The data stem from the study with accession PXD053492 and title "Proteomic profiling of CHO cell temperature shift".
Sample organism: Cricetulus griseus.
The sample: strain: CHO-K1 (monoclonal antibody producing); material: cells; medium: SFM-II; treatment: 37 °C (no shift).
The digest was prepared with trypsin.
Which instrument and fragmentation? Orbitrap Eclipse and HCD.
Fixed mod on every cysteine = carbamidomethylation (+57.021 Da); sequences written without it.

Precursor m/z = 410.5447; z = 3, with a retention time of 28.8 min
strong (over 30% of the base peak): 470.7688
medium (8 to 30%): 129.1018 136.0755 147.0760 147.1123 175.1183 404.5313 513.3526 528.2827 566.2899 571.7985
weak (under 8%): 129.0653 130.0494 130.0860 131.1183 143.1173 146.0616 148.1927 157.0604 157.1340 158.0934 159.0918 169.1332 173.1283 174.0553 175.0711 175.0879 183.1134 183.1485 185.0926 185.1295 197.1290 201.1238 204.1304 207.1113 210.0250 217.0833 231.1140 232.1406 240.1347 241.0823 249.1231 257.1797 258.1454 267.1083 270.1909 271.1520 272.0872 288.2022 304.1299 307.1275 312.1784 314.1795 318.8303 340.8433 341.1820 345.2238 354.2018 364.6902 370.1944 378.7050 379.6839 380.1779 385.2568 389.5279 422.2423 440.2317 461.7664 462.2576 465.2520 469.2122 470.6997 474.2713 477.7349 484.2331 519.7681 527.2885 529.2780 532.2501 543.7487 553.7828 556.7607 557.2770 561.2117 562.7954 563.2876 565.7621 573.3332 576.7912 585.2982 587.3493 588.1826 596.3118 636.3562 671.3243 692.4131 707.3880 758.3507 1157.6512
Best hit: SSDPNRVELGR
Estimated confidence: very strong, 99%
Competing matches: none
Mods: none
Precursor error: -3.0 ppm
Explained intensity: 49%
Bond coverage: 9 of 10
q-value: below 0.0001
Source protein: Vacuolar protein sorting-associated protein 18 homolog (Vps18, G3ICK2)
Position in protein: 84-94
Species: Cricetulus griseus
Observed mass: 1228.612 Da
Ion assignments:
- y_1, 175.1183
- y_2, 232.1406
- y_3, 345.2238
- y_4, 474.2713
- y_5, 573.3332
- y_7²⁺, 422.2423
- y_8²⁺, 470.7688
- y_8³⁺, 314.1795
- y_9²⁺, 528.2827
- y_10²⁺, 571.7985
- b_2, 175.0711
- y_1-NH3, 158.0934
- y_8-H2O²⁺, 461.7664
- y_8-NH3²⁺, 462.2576
- y_9-NH3²⁺, 519.7681
- y_10-H2O²⁺, 562.7954
- y_10-NH3²⁺, 563.2876
- b_2-H2O, 157.0604
- b_3-H2O, 272.0872
- a_2, 147.0760
- internal NR, 271.1520
- internal PNRVE, 596.3118